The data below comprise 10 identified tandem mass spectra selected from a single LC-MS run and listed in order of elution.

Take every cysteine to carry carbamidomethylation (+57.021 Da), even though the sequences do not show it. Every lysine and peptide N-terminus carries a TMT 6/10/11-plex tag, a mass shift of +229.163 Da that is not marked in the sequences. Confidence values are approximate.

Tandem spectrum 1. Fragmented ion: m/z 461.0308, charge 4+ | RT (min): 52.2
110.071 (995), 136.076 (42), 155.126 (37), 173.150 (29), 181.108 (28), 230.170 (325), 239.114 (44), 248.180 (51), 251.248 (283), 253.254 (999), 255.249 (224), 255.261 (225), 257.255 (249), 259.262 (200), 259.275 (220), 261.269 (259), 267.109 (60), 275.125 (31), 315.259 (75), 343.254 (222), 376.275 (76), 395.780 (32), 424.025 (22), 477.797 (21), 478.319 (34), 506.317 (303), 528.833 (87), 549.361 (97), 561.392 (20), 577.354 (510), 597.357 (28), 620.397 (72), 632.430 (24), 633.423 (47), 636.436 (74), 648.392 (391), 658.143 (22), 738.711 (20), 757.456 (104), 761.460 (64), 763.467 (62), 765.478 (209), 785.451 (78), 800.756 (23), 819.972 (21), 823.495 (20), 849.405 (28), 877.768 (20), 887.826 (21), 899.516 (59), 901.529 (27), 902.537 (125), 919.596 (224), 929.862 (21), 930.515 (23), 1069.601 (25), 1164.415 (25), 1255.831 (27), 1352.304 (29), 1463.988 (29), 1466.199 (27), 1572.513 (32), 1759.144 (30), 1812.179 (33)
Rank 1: LYAAHHEGKK [very high]
Share of listed intensity explained: 49%
Measured neutral mass: 1840.094 Da
Fragment annotation: {"110.071": "immonium H", "136.076": "immonium Y", "230.170": "whole tag", "239.114": "int(HE-CO)", "267.109": "int(HE)", "275.125": "int(HH)", "315.259": "a1", "343.254": "b1", "376.275": "y1", "395.780": "y3++", "478.319": "a2", "506.317": "b2", "528.833": "y5++", "549.361": "a3", "577.354": "b3", "597.357": "y6++", "620.397": "a4", "648.392": "b4", "757.456": "a5", "785.451": "b5", "919.596": "y4"}

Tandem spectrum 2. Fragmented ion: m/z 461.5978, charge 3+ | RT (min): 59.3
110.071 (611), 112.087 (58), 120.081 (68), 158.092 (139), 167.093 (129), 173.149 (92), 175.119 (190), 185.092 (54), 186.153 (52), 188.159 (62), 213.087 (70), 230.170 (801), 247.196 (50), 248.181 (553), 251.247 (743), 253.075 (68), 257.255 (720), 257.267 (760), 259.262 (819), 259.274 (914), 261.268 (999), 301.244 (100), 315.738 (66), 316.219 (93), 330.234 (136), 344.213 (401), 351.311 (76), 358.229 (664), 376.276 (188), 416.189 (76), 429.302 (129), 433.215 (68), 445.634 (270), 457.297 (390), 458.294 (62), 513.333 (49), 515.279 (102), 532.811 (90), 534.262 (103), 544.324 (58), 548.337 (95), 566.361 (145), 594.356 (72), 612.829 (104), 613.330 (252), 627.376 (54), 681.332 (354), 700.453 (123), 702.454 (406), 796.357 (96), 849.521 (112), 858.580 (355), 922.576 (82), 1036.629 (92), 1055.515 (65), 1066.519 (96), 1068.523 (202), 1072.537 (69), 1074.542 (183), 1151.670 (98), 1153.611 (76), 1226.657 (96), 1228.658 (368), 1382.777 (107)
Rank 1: KDFTNSGR [high]
Share of listed intensity explained: 18%
Measured neutral mass: 1381.772 Da
Fragment annotation: {"112.087": "immonium R-NH3", "120.081": "immonium F", "158.092": "y1-NH3", "175.119": "y1", "230.170": "whole tag", "416.189": "y4-NH3", "433.215": "y4", "532.811": "b5++", "534.262": "y5", "681.332": "y6", "702.454": "b2", "796.357": "y7", "849.521": "b3", "1382.777": "precursor"}

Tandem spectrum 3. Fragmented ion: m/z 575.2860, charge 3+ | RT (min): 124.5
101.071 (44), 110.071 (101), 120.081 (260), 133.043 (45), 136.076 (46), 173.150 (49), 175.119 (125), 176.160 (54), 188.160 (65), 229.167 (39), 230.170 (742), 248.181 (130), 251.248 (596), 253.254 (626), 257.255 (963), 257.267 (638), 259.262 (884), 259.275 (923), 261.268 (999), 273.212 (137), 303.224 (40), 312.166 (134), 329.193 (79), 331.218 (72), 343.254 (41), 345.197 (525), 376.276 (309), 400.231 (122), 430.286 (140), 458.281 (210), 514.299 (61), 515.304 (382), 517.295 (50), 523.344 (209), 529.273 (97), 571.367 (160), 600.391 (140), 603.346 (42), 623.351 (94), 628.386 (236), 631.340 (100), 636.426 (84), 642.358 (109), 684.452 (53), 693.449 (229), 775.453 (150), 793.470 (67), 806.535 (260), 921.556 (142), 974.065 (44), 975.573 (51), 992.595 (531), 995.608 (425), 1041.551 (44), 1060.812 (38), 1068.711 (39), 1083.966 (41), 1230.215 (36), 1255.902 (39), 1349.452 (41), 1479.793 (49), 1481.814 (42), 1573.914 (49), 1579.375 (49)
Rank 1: TWNCSGFLEAPGR [high]
Share of listed intensity explained: 15%
Measured neutral mass: 1722.836 Da
Fragment annotation: {"120.081": "immonium F", "133.043": "immonium C(cam)", "175.119": "y1", "230.170": "whole tag", "303.224": "a1", "312.166": "y3-NH3", "329.193": "y3", "331.218": "b1", "400.231": "y4", "517.295": "b2", "529.273": "y5", "603.346": "a3", "631.340": "b3", "642.358": "y6"}

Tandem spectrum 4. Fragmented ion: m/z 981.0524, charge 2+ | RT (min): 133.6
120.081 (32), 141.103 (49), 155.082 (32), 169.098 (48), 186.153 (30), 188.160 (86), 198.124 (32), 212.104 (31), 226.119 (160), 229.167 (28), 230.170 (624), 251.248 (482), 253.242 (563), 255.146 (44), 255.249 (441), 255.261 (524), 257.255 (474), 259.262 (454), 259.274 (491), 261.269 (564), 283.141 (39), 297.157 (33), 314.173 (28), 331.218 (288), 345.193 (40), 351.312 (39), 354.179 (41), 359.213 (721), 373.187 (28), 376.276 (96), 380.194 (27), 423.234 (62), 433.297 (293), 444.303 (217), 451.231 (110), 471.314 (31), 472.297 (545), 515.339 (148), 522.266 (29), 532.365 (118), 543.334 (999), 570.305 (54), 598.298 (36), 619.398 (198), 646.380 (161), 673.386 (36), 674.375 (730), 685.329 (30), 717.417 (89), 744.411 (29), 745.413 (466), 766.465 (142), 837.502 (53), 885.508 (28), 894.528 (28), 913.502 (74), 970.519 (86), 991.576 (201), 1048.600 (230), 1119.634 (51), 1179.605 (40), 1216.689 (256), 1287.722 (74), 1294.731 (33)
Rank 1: EIAMAPAGPGAFSVGK [very high]
Share of listed intensity explained: 61%
Measured neutral mass: 1960.090 Da
Fragment annotation: {"120.081": "immonium F", "141.103": "int(AP-CO)", "155.082": "int(GP)", "169.098": "int(AP)", "212.104": "int(GPG)", "226.119": "int(PAG)", "230.170": "whole tag", "283.141": "int(AGPG)", "297.157": "int(APAG)", "331.218": "a1", "359.213": "b1", "373.187": "int(PGAF)", "376.276": "y1", "380.194": "int(PAGPG)", "433.297": "y2", "444.303": "a2", "451.231": "int(PAGPGA)", "472.297": "b2", "515.339": "a3", "532.365": "y3", "543.334": "b3", "619.398": "y4", "646.380": "a4", "674.375": "b4", "717.417": "a5", "745.413": "b5", "766.465": "y5", "837.502": "y6", "885.508": "a7", "894.528": "y7", "913.502": "b7", "970.519": "b8", "991.576": "y8", "1048.600": "y9", "1119.634": "y10", "1216.689": "y11", "1287.722": "y12"}

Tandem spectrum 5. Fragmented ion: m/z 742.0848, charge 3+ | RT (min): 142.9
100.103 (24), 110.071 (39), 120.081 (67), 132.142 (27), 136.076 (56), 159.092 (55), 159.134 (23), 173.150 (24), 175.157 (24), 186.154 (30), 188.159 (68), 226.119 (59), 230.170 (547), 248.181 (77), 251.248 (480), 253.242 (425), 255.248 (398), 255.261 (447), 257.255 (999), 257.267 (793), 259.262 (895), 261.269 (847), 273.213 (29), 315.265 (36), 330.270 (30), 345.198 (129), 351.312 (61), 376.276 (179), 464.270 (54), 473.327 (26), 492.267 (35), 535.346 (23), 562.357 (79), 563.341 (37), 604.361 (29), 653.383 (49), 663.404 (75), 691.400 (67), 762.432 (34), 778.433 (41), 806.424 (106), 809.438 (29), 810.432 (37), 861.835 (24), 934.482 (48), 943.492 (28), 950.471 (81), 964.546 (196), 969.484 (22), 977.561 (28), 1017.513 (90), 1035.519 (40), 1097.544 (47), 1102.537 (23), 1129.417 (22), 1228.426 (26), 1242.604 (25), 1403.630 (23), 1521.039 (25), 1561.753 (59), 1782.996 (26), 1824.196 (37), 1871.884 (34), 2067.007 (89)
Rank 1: FSVQADGTVIPQVYNK [high]
Share of listed intensity explained: 15%
Measured neutral mass: 2223.233 Da
Fragment annotation: {"120.081": "immonium F", "136.076": "immonium Y", "230.170": "whole tag", "376.276": "y1", "464.270": "b2", "535.346": "a3", "563.341": "b3", "653.383": "y3", "691.400": "b4", "762.432": "b5", "934.482": "b7", "977.561": "y6", "1017.513": "b8-H2O", "1035.519": "b8"}
Further peaks fit a co-eluting peptide: DFKDYFGDDTWK (3+), giving b2 492.267, y2 562.357, y3 663.404, y4 778.433, y6 950.471, b4 964.546, y7 1097.544, b9 1561.753

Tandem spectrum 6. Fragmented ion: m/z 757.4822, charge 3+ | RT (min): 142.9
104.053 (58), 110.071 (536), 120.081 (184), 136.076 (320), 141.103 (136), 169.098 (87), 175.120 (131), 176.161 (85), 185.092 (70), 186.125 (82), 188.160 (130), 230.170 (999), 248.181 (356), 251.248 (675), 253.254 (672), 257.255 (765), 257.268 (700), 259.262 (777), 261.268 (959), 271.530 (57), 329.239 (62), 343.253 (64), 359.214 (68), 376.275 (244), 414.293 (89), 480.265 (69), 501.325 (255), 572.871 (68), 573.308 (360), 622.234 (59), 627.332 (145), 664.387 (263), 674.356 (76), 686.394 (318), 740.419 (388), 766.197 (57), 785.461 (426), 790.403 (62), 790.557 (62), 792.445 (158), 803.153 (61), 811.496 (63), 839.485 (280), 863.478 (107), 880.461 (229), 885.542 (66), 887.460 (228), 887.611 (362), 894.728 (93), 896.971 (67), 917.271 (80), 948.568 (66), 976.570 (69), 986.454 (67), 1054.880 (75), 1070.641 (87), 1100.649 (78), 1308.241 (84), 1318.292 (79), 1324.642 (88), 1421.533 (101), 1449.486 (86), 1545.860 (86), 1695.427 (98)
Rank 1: EVDIVITTALVPGKK [high]
Share of listed intensity explained: 21%
Measured neutral mass: 2269.425 Da
Fragment annotation: {"230.170": "whole tag", "359.214": "b1", "376.275": "y1", "573.308": "b3", "686.394": "b4", "785.461": "b5", "790.557": "y3", "887.611": "y4", "1100.649": "b8"}
Further peaks fit a co-eluting peptide: IASYQALM(+15.99)TCPSDNVLSR (3+), giving y1 175.120, b2 414.293, b3 501.325, b4 664.387, y7 790.403, b5 792.445, y8 887.460, b7 976.570

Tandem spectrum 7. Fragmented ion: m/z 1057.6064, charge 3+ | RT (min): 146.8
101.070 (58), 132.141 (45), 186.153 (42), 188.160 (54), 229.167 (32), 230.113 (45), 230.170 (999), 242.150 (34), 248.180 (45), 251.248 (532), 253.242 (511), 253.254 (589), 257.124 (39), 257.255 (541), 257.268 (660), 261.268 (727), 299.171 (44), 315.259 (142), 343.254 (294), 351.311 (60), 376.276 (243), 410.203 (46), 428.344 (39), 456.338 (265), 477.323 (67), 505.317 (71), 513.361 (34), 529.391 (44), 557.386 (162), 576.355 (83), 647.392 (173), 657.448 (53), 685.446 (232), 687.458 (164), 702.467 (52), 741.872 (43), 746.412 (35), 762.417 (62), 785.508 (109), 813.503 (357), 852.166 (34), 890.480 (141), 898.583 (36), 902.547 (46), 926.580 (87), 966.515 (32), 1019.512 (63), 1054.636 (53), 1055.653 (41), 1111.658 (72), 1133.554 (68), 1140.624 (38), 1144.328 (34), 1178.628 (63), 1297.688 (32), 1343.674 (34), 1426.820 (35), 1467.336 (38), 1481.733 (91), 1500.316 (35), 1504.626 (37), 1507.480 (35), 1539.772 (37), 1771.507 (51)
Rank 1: LLTQQIQGLQSQLKNEGADAAEK [very high]
Share of listed intensity explained: 43%
Measured neutral mass: 3169.797 Da
Fragment annotation: {"101.070": "immonium Q", "230.170": "whole tag", "299.171": "int(IQG)", "315.259": "a1", "343.254": "b1", "376.276": "y1", "428.344": "a2", "456.338": "b2", "505.317": "y2", "529.391": "a3", "557.386": "b3", "576.355": "y3", "647.392": "y4", "657.448": "a4", "685.446": "b4", "762.417": "y5", "785.508": "a5", "813.503": "b5", "890.480": "y7", "926.580": "b6", "1019.512": "y8", "1054.636": "b7", "1111.658": "b8", "1133.554": "y9"}

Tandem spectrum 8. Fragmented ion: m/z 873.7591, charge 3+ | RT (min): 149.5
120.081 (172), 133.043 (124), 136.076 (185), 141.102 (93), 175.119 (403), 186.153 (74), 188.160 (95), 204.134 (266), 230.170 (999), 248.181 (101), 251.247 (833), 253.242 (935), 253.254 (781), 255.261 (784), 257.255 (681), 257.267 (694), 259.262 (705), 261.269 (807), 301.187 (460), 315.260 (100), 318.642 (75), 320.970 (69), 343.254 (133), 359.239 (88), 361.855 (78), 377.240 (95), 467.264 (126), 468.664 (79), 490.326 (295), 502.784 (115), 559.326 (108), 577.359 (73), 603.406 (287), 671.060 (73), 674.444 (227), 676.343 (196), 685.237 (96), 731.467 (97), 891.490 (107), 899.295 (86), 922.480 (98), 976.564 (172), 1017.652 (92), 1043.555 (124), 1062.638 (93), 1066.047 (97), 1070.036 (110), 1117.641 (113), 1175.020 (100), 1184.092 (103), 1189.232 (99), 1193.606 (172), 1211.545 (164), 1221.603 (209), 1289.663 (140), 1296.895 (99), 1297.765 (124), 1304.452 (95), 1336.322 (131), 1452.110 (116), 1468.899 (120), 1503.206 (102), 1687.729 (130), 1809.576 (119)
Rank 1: GKECAICMCEFVMGEALR [high]
Share of listed intensity explained: 18%
Measured neutral mass: 2618.255 Da
Fragment annotation: {"120.081": "immonium F", "133.043": "immonium C(cam)", "175.119": "y1", "230.170": "whole tag", "359.239": "y3", "467.264": "b4++", "502.784": "b5++", "559.326": "b6++", "676.343": "y6", "922.480": "y8", "1117.641": "b6", "1211.545": "y10"}

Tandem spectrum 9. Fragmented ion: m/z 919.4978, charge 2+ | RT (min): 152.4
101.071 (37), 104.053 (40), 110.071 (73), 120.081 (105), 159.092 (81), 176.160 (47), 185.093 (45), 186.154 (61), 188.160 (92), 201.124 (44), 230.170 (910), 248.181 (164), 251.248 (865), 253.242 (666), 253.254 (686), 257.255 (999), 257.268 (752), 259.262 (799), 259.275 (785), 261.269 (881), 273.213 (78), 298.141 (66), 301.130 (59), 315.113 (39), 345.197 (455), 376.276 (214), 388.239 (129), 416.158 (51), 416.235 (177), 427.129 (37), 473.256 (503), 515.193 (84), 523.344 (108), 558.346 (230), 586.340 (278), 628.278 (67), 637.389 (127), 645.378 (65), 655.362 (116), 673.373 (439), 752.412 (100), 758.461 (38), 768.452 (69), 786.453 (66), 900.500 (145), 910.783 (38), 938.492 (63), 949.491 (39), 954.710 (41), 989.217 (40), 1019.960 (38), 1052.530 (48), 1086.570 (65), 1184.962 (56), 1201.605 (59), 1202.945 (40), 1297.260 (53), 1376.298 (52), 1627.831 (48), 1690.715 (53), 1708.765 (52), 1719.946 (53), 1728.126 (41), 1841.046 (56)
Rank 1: DAGISINWDNFK [very high]
Share of listed intensity explained: 36%
Measured neutral mass: 1836.981 Da
Fragment annotation: {"120.081": "immonium F", "159.092": "immonium W", "230.170": "whole tag", "345.197": "b1", "376.276": "y1", "388.239": "a2", "416.158": "int(NWD)", "416.235": "b2", "473.256": "b3", "523.344": "y2", "558.346": "a4", "586.340": "b4", "637.389": "y3", "645.378": "a5", "655.362": "b5-H2O", "673.373": "b5", "752.412": "y4", "758.461": "a6", "768.452": "b6-H2O", "786.453": "b6", "900.500": "b7", "938.492": "y5", "1052.530": "y6", "1086.570": "b8", "1201.605": "b9"}

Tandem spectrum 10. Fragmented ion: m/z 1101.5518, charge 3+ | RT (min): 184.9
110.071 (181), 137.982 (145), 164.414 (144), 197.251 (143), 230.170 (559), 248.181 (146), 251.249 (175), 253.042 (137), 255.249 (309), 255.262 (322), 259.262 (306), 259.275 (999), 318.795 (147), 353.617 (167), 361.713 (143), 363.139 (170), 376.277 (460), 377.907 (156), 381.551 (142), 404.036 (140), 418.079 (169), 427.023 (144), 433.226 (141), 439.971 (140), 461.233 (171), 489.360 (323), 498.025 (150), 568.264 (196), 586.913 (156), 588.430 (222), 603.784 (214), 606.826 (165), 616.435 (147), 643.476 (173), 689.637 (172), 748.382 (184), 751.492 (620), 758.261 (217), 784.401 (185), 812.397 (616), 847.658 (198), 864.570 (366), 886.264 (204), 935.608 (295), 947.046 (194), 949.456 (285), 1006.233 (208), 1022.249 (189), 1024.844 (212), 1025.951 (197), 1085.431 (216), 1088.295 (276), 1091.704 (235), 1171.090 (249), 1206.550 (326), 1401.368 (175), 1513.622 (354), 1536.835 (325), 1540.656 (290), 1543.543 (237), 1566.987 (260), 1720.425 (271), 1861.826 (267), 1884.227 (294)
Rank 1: FFCQHGEAECVGNLIESCAIYVLK [high]
Share of listed intensity explained: 33%
Measured neutral mass: 3301.634 Da
Fragment annotation: {"110.071": "immonium H", "230.170": "whole tag", "376.277": "y1", "489.360": "y2", "568.264": "b7++", "588.430": "y3", "603.784": "b8++", "751.492": "y4", "784.401": "a4", "812.397": "b4", "864.570": "y5", "935.608": "y6", "949.456": "b5", "1206.550": "b8", "1861.826": "b14-NH3"}

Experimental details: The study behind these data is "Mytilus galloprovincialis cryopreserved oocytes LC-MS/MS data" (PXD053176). The sample was taken from Mytilus galloprovincialis. Digest: trypsin. The instrument was LTQ Orbitrap Elite.